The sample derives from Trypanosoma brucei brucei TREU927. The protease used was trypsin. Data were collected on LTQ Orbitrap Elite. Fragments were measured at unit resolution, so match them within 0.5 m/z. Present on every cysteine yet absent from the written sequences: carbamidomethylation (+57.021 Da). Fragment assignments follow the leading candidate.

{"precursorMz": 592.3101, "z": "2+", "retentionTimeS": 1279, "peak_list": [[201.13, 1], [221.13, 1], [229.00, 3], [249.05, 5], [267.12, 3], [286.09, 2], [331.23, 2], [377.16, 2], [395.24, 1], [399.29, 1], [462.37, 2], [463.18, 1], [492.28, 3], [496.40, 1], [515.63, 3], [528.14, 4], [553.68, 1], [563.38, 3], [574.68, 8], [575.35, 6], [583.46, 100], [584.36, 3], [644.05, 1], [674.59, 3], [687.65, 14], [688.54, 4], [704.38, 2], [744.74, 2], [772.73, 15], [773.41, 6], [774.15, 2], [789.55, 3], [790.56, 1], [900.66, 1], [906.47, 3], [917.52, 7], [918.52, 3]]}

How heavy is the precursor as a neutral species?
(m/z − 1.00728) × 2 = 1182.606 Da.

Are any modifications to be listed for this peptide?
No, nothing to report.

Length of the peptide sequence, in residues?
It has 10 residues.

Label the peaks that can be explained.
- 331.23: y3
- 462.37: y4
- 575.35: y5
- 789.55: y7
- 917.52: y8
- 267.12: b2
- 249.05: b2-18
- 377.16: b3-18
- 492.28: b4-18
- 704.38: b6-18
- 906.47: b8-18
- 583.46: parent-18(2+)
- 790.56: y7 13C
- 918.52: y8 13C

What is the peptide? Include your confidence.
EHQDVLMALK (prob. 99%)

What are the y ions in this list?
y3, y4, y5, y7 and y8.

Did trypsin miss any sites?
Count: 0.

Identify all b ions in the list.
b2.